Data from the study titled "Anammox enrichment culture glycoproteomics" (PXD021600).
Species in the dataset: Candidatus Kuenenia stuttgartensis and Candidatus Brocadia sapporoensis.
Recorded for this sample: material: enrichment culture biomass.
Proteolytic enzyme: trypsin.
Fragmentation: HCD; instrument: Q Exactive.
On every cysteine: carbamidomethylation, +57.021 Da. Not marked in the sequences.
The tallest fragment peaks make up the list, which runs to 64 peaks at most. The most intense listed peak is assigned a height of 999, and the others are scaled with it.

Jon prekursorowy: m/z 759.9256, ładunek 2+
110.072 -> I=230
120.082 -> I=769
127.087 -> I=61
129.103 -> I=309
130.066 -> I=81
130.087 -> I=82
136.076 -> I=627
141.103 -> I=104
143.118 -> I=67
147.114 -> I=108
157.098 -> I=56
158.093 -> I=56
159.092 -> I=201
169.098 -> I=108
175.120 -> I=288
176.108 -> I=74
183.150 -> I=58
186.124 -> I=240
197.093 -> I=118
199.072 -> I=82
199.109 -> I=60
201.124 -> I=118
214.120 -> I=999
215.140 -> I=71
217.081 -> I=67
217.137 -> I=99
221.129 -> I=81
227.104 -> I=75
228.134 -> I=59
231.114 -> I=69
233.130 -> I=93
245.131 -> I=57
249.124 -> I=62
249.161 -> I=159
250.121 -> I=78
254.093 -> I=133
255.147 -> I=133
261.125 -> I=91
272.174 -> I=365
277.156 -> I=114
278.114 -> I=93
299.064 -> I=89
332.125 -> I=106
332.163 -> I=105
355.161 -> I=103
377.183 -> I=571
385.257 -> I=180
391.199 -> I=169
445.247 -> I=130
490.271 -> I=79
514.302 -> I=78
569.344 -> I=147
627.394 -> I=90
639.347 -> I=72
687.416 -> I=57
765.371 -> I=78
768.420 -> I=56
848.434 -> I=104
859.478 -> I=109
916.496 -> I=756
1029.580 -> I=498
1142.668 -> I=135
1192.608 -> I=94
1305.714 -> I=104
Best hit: VNYLIGTMIELPR - firm
Modifications: none; Formula: C69H115N17O19S; Precursor error: +6.0 ppm; From protein: Pyruvate, phosphate dikinase (ppsA, Q1Q177); Protein positions: 778-790; Taxon: Kuenenia stuttgartiensis; Order not fixed by the main ion series: V1-N2, T7-I9
Marked peaks:
- 175.120: y1
- 272.174: y2
- 385.257: y3
- 514.302: y4
- 859.478: y7
- 916.496: y8
- 1029.580: y9
- 1142.668: y10
- 1305.714: y11
- 214.120: b2
- 377.183: b3
- 490.271: b4
- 158.093: y1-NH3
- 255.147: y2-NH3
- 197.093: b2-NH3
- 186.124: a2
- 217.137: internal MI-CO
- 245.131: internal MI
- 249.161: internal YL-CO
- 250.121: internal NY-CO
- 277.156: internal YL
- 278.114: internal NY
- 391.199: internal NYL
- 136.076: imm Y